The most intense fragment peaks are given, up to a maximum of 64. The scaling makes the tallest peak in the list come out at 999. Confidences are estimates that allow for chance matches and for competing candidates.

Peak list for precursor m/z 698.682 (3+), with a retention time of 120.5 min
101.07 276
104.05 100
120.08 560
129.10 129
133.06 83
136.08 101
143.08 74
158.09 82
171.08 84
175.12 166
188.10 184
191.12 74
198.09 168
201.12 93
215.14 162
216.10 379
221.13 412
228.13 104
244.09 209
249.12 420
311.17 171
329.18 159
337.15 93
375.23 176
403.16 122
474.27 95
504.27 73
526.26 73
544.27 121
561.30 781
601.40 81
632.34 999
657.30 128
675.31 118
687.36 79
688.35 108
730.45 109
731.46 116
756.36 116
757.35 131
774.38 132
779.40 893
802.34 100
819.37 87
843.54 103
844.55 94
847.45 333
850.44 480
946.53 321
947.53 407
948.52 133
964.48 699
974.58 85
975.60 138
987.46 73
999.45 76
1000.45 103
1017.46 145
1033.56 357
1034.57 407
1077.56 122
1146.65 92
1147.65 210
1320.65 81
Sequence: NTINTMVDQLNAFAGEVTR (firm)
Formula: C88H144N26O31S
Monoisotopic mass: 2093.0212 Da
Share of listed intensity explained: 62%
Bonds covered: 14 of 18
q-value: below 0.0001
Measured neutral mass: 2093.024 Da
Stretches of unproven order: N1-T2, N4-T5, D8-Q9, V17-T18
Peak annotations: immonium Q (101.07) | immonium M (104.05) | immonium F (120.08) | y1-NH3+ (158.09) | y1+ (175.12) | a2+ (188.10) | b2-H2O+ (198.09) | int. VT (201.12) | int. TI (215.14) | b2+ (216.10) | int. IN (228.13) | int. DQ (244.09) | b3-H2O+ (311.17) | b3+ (329.18) | y3+ (375.23) | y4+ (504.27) | b5-H2O+ (526.26) | b5+ (544.27) | y5+ (561.30) | y6+ (632.34) | b6-H2O+ (657.30) | b6+ (675.31) | b7-H2O+ (756.36) | b7-NH3+ (757.35) | b7+ (774.38) | y7+ (779.40) | y8+ (850.44) | y9+ (964.48) | b9-H2O+ (999.45) | b9-NH3+ (1000.45) | b9+ (1017.46) | y10+ (1077.56) | y12+ (1320.65)

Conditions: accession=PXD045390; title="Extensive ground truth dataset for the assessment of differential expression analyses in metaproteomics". Proteolysis was carried out with trypsin. The instrument was Orbitrap Exploris 480, and the fragmentation method was HCD.